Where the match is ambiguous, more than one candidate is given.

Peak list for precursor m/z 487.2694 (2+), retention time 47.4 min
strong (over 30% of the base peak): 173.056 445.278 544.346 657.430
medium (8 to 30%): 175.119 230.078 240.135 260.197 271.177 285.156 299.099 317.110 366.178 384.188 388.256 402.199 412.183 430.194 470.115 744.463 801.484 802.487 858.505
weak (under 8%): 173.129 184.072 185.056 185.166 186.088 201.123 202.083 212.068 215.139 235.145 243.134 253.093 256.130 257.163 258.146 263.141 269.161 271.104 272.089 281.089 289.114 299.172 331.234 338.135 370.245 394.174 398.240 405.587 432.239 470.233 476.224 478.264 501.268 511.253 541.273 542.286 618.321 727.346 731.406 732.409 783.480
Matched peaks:
- b2, 173.056
- int(SL-28), 173.129
- int(GGA), 186.088
- int(SL), 201.123
- a3, 202.083
- b3-18, 212.068
- b3, 230.078
- int(GSL-18), 240.135
- int(GSL), 258.146
- y2, 260.197
- int(VGGA), 285.156
- a4, 289.114
- b4-18, 299.099
- int(GGAI), 299.172
- b4, 317.110
- y3, 331.234
- y4-18, 370.245
- y4, 388.256
- a5, 402.199
- b5-18, 412.183
- b5, 430.194
- y5, 445.278
- precursor-18^2+, 478.264
- b6-18, 511.253
- y6, 544.346
- y7, 657.430
- y8, 744.463
- y9-18, 783.480
- y9, 801.484
- y9 iso1, 802.487
- y10, 858.505
Best hit: N[+0.9840]GGSLVGGAIK
ID confidence: 99%
Other candidates: none found
Mods: deamidation on N1
Elemental formula: C41H72N12O15
Bond coverage: 9 of 10
Source protein: Protoporphyrinogen oxidase (Ppx1, Q9T0P9)
Protein positions: 264-274
Taxon: Chlamydomonas reinhardtii
Observed mass: 972.524 Da

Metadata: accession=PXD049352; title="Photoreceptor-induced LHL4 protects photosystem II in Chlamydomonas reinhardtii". The sample originates from Chlamydomonas reinhardtii. The sample was digested using trypsin. Data were collected on Orbitrap Exploris 480.